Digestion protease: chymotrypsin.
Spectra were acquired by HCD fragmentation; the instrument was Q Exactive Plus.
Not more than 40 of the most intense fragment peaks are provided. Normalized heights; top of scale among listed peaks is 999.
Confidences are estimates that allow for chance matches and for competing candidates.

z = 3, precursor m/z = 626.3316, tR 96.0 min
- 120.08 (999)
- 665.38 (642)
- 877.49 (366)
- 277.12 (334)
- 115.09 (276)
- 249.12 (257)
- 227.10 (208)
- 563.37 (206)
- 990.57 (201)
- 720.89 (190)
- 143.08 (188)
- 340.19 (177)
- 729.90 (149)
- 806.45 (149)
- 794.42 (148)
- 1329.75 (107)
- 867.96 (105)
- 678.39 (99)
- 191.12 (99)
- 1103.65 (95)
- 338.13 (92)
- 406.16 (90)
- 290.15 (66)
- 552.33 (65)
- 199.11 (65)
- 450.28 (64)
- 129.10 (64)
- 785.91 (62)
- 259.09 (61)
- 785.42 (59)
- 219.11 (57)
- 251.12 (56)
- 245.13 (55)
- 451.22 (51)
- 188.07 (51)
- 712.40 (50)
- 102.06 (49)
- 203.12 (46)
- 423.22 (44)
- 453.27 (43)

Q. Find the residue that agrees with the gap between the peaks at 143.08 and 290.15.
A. The step is 147.07; phenylalanine (F) has residue mass 147.07 and matches it.

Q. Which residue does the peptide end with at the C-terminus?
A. F, phenylalanine.

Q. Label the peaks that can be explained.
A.
450.28 y3
563.37 y4
678.39 y5
806.45 y6
877.49 y7
990.57 y8
1103.65 y9
552.33 y9++
1329.75 y11
665.38 y11++
729.90 y12++
794.42 y13++
867.96 y14++
143.08 b2
290.15 b3
720.89 y12-H2O++
785.42 y13-H2O++
785.91 y13-NH3++
115.09 a2
191.12 int. AF-CO
199.11 int. EP-CO
219.11 int. AF
227.10 int. EP
249.12 int. FE-CO
259.09 int. EE
277.12 int. FE
340.19 int. PEL
406.16 int. FEE
453.27 int. PELL
102.06 E immonium
120.08 F immonium

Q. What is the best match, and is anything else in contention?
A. AAFEEPELLAQDIRKF
Probability correct: 99%

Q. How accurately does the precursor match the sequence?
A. Computed m/z 626.3316, giving 0.0 ppm error.